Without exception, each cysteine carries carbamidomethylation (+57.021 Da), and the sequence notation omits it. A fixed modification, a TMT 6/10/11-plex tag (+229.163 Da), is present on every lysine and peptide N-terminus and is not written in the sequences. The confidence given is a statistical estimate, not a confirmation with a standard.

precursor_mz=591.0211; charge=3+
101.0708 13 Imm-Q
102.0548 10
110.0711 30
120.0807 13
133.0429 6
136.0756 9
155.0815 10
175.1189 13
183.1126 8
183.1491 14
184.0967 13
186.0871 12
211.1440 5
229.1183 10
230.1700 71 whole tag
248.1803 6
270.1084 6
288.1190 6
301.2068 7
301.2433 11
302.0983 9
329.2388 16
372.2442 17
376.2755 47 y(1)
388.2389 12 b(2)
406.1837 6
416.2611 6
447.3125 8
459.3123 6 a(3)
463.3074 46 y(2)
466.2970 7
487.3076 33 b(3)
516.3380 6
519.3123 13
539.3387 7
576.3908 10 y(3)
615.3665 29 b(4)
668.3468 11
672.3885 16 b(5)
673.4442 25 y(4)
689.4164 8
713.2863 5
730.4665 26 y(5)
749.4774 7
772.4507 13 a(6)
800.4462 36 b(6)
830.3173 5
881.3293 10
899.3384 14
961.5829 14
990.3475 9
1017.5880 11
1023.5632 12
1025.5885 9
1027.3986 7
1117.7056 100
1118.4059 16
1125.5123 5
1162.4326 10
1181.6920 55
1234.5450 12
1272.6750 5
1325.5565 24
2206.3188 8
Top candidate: GTVQGQLQGPISK (very strong, 99%)
Chemical formula: C72[13C]8H137N19[15N]2O23
Theoretical neutral mass: 1770.0405 Da
Share of listed intensity explained: 38%
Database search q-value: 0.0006
Protein match: Acylphosphatase-1 (ACYP1, P07311)
Position in protein: 46-58
Protein's organism: Homo sapiens
Precursor neutral mass: 1770.041 Da

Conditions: Sample origin: Homo sapiens. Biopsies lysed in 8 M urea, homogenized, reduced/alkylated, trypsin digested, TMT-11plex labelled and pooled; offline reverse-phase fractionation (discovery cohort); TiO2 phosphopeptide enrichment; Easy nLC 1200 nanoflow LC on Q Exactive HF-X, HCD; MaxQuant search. Conditions of this sample: material: esophageal biopsy; multiplexed: Barrett's esophagus, paired adjacent normal and non-Barrett's control biopsies. enzyme=trypsin. These spectra were measured on Q Exactive HF-X. Peaks come from MaxQuant's processed lists, in which most multiply charged fragments are given as 1+.